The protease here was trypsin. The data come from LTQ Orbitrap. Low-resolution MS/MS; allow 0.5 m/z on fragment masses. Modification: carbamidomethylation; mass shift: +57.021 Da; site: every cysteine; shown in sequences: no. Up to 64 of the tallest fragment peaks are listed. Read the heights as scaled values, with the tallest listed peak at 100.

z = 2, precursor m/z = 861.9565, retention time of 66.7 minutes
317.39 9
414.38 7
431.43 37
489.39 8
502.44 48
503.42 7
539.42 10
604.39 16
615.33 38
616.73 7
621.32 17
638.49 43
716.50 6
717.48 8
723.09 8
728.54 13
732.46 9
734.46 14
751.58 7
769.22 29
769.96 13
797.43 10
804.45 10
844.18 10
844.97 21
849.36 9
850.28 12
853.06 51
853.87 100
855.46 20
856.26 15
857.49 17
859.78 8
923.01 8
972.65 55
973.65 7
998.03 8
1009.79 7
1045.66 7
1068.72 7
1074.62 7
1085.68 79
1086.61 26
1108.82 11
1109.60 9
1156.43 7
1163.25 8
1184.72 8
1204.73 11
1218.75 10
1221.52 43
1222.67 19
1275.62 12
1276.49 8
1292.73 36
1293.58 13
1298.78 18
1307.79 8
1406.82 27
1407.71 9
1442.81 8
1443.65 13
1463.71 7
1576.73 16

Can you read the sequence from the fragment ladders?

Precursor m/z = 861.9565, charge = 2+, neutral mass = 1721.898 Da.

Reading from the C-terminal end, the y series starts at water plus a proton (19.018):
y? 317.39: +298.37 = an open gap
y? 431.43: +114.04 = N
y? 502.44: +71.01 = A
y? 615.33: +112.89 = L/I
y? 728.54: +113.21 = L/I
y? 857.49: +128.95 = E
y? 972.65: +115.16 = D
y? 1085.68: +113.03 = L/I
y? 1184.72: +99.04 = V
y? 1298.78: +114.06 = N
Whole peptide (MH+) minus the last y ion: 424.13 = an open gap

b series (read from the N-terminus; start 1.007, a proton):
b? 539.42: +538.41 = an open gap
b? 638.49: +99.07 = V
b? 751.58: +113.09 = L/I
b? 1108.82: +357.24 = an open gap
b? 1221.52: +112.70 = L/I
b? 1292.73: +71.21 = A
b? 1406.82: +114.09 = N
b? 1463.71: +56.89 = G
b? 1576.73: +113.02 = L/I
Remaining mass between the last b ion and MH+ - H2O: 128.17 = K/Q

These singly charged ions give only part of the sequence: {424.13}NVLDELLANGL(K/Q). L stands for leucine or isoleucine, which have the same mass.

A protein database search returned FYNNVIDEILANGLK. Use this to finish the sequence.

424.13: FYN, 424.175 by calculation
Its calculated mass is 1721.899 Da, and the precursor gives 1721.898.

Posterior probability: 99%
Assignments:
| m/z | ion |
|---|---|
| 853.87 | precursor-NH3++ |
| 1085.68 | y_10 |
| 972.65 | y_9 |
| 853.06 | precursor-H2O++ |
| 502.44 | y_5 |
| 1221.52 | b_10 |
| 638.49 | b_5 |
| 615.33 | y_6 |
| 431.43 | y_4 |
| 1292.73 | b_11 |
| 1406.82 | b_12 |
| 1086.61 | y_10 M+1 |
| 1222.67 | b_10 M+1 |
| 1298.78 | y_12 |
| 857.49 | y_8 |
| 621.32 | b_5-NH3 |
| 1576.73 | b_14 |
| 734.46 | b_6-NH3 |
| 728.54 | y_7 |
| 1293.58 | b_11 M+1 |
| 1275.62 | b_11-NH3 |
| 1204.73 | b_10-NH3 |
| 1108.82 | b_9 |
| 539.42 | b_4 |
| 317.39 | y_3 |
| 1407.71 | b_12 M+1 |
| 849.36 | b_7-NH3 |
| 1184.72 | y_11 |
| 1276.49 | b_11-NH3 M+1 |
| 414.38 | y_4-NH3 |
| 1068.72 | y_10-NH3 |
| 1463.71 | b_13 |
| 503.42 | y_5 M+1 |
| 751.58 | b_6 |
| 973.65 | y_9 M+1 |